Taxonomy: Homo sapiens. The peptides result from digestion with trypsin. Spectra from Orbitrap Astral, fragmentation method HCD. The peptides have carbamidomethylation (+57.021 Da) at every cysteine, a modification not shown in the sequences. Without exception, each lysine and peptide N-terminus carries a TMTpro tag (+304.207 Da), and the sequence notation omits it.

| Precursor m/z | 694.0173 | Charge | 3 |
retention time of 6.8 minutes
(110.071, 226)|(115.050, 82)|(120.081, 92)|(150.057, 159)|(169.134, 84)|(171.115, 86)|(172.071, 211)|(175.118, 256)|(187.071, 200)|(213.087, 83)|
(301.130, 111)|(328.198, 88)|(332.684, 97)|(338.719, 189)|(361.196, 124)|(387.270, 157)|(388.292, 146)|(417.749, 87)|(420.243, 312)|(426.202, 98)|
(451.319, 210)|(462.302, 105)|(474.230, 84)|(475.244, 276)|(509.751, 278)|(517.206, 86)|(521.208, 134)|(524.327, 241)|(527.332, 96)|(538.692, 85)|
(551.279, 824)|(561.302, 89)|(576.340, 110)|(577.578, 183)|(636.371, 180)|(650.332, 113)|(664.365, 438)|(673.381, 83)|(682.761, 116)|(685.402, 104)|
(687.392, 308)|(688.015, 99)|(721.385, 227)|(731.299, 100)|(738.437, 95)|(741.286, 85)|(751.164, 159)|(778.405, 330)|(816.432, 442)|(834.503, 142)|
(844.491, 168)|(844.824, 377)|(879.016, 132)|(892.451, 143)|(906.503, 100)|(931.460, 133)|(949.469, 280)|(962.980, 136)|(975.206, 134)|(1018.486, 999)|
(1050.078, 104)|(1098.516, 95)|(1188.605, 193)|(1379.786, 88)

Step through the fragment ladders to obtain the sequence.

Precursor (3+) at m/z 694.0173: neutral mass 2079.030 Da.

Here is the y series, read from the C-terminus and starting from water plus a proton (19.018):
y1 175.118: +156.100 = R
y3 387.270: +212.152 = a gap that fits L/I + V (order open)
y4 524.327: +137.057 = H
y5 687.392: +163.065 = Y
y6 816.432: +129.040 = E
y7 931.460: +115.028 = D
y8 1018.486: +87.026 = S
y10 1188.605: +170.119 = a gap that fits A + V, or G + L/I (order open)
Spacing between the final y ion and MH+: 891.43 = a gap, left open

The b series goes from the N-terminus, and its starting value is a proton (1.007):
b1 420.243: +419.236 = D with the terminal +304.21
b2 551.279: +131.036 = M
b3 664.365: +113.086 = L/I
b4 721.385: +57.020 = G
b5 778.405: +57.020 = G
b6 892.451: +114.046 = N
b7 949.469: +57.018 = G

b 949.469 plus y 1018.486 differs from the neutral mass plus two protons by 113.09 = L/I

From these steps alone: DMLGGNGLSDEYH<gap 212.152>R. L is written for L/I.

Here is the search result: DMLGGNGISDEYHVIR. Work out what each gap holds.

VI accounts for the 212.152 gap (calc. 212.152).
The whole peptide comes to 2079.038 Da, against 2079.030 measured.

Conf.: almost certain
Fragment matches: 175.12 -> y1, 387.27 -> y3, 524.33 -> y4, 687.39 -> y5, 816.43 -> y6, 931.46 -> y7, 1018.49 -> y8, 509.75 -> y8++, 1188.61 -> y10, 420.24 -> b1, 551.28 -> b2, 664.37 -> b3, 721.39 -> b4, 778.41 -> b5, 892.45 -> b6, 949.47 -> b7, 636.37 -> a3, 688.02 -> parent-H2O+++, 115.05 -> int GG, 172.07 -> int GN, 301.13 -> int YH, 110.07 -> immonium H